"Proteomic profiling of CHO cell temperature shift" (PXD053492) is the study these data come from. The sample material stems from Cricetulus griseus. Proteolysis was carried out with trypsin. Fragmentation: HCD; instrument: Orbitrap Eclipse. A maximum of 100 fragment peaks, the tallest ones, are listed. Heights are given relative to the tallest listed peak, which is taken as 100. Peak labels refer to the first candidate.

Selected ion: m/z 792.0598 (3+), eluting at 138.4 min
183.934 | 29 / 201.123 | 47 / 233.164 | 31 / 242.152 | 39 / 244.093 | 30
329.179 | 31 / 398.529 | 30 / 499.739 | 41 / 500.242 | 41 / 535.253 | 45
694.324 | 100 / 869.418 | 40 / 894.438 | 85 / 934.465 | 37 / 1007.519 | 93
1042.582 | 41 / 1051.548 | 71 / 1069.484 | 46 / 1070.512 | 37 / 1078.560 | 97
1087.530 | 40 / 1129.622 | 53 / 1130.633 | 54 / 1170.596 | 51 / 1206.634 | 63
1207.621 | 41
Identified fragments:
- 694.324: y6
- 894.438: y8 +TV
- 1007.519: y9 +L
- 1078.560: y10 +A
- 1206.634: y11 +Q
- 242.152: b2 +IQ
- 329.179: b3 +S
- 869.418: b7
- 1069.484: b9 +EA
- 201.123: internal TV
Assignment: IQSPQEWEAVQALTVLEACMK
Match probability: 0.90
Chemical formula: C104H168N26O33S2
Theoretical neutral mass: 2373.1709 Da
Mass error: -5.6 ppm
Intensity explained: 49%
Bonds covered: 9 of 20
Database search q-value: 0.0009
Taxon: Cricetulus griseus
Neutral mass: 2373.158 Da
Residues whose order the peaks leave open: I1-Q2, P4-W7, E8-A9, T14-V15, L16-K21